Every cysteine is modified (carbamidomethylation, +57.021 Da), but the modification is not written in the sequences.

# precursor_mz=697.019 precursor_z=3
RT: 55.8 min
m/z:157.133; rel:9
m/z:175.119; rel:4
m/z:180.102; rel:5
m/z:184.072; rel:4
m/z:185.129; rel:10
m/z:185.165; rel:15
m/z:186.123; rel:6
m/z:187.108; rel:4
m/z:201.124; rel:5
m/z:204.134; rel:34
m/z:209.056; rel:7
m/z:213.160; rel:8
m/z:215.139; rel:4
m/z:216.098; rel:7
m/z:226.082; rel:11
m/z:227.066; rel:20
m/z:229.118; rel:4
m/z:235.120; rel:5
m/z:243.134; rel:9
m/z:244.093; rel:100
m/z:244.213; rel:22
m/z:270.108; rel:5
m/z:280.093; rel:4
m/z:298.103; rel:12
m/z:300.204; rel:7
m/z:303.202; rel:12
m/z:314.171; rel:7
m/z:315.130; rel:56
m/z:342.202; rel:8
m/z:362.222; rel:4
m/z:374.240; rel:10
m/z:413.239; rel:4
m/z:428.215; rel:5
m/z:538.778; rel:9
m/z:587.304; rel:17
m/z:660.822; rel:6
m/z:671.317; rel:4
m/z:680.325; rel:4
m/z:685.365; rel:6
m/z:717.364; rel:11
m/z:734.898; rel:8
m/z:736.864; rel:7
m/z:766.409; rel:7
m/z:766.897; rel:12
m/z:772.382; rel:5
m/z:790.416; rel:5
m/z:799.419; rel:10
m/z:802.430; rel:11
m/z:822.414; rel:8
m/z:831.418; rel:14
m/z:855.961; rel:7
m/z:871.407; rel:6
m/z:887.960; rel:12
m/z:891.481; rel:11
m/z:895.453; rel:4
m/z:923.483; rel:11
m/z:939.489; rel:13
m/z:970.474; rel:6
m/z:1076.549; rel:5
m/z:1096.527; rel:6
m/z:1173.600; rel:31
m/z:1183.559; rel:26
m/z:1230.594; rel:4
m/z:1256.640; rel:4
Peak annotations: y2 +GK = 204.134, y3 +V = 303.202, y4 +A = 374.240, y8 = 802.430, y9 +H = 939.489, y10 +H = 1076.549, y10++ = 538.778, y11 +P = 1173.600, y11++ = 587.304, y12++ +M(ox) = 660.822, y13++ +L = 717.364, y14++ +V = 766.897, y15++ +E = 831.418, y16++ +L = 887.960, y17++ +A = 923.483, b2 +DQ = 244.093, b3 +A = 315.130, b4 +L = 428.215, y2-H2O = 186.123, y2-NH3 = 187.108, y12-CH4SO = 1256.640, y13-CH4SO++ = 685.365, y14-CH4SO++ = 734.898, y15-CH4SO++ = 799.419, y15-H2O++ = 822.414, y16-CH4SO++ = 855.961, y17-CH4SO++ = 891.481, b2-H2O = 226.082, b2-NH3 = 227.066, b3-NH3 = 298.103, a2 = 216.098, internal-AL-CO = 157.133, internal-AL = 185.129, internal-VL-CO = 185.165, internal-EV-CO = 201.124, internal-VL = 213.160, internal-LE-CO = 215.139, internal-EV = 229.118, internal-PH = 235.120, internal-LE = 243.134, internal-ALE = 314.171, internal-LEV = 342.202, internal-ALEV = 413.239
Proposed peptide: DQALEVLM(ox)PHHGELEAVGK [firm, 99%]
Matched intensity: 80%
Cleavages seen: 13 of 18
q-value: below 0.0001
Protein match: ADF-H domain-containing protein (EHI_118750, C4LYM3)
Taxon: Entamoeba histolytica
Residues whose order the peaks leave open: D1-Q2, G12-E15, G18-K19

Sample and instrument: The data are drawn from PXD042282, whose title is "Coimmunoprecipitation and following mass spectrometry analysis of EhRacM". This one is from Entamoeba histolytica HM-1:IMSS. Sample details: strain: HM-1:IMSS; material: trophozoites; genotype: empty vector (pEhEx-HA mock); treatment: DSP crosslinking; medium: BIS medium; extract: anti-HA co-immunoprecipitation eluate. Cleavage enzyme: trypsin. Measurements were performed with Orbitrap Fusion Lumos as the instrument.